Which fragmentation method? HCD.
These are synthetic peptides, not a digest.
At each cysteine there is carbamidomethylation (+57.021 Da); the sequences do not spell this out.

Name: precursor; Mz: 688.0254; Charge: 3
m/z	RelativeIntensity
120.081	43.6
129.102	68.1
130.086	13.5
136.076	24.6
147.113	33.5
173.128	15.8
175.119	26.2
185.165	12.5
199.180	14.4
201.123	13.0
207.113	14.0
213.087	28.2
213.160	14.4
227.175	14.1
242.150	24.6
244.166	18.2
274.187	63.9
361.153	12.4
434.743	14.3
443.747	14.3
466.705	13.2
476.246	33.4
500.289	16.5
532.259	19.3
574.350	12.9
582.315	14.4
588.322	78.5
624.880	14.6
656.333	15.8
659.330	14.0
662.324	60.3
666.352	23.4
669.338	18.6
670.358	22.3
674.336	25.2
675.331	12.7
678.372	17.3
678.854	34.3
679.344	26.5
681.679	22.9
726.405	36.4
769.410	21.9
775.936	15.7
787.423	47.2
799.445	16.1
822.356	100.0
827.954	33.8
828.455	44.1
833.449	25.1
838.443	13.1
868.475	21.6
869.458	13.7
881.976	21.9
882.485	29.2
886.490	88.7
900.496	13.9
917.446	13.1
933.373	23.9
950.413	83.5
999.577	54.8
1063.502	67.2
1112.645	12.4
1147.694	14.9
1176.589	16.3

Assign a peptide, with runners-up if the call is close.
LVKSEETVILQCWSDVR, probability 0.99

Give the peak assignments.
y1 = 175.119 | y2 = 274.187 | y4 = 476.246 | y5 = 662.324 | y6 = 822.356 | y7 = 950.413 | y8 = 1063.502 | y8++ = 532.259 | y9 = 1176.589 | b2 = 213.160 | b7 = 787.423 | b8 = 886.490 | b8++ = 443.747 | b9 = 999.577 | b9++ = 500.289 | b10 = 1112.645 | y7-H2O++ = 466.705 | b6-NH3 = 669.338 | b7-H2O = 769.410 | b8-H2O = 868.475 | b8-NH3 = 869.458 | b8-H2O++ = 434.743 | a2 = 185.165 | internal-TV-CO = 173.128 | internal-IL-CO = 199.180 | internal-TV = 201.123 | internal-IL = 227.175 | internal-LQ = 242.150

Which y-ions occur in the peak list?
y1, y2, y4, y5, y6, y7, y8 and y9.

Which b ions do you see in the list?
b2, b7, b8, b9 and b10.

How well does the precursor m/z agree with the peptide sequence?
Calculation gives m/z 688.0261, hence an error of -1.0 ppm.

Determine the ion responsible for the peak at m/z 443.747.
m/z 443.747 is b8++: the first 8 residues (LVKSEETV), charge 2+.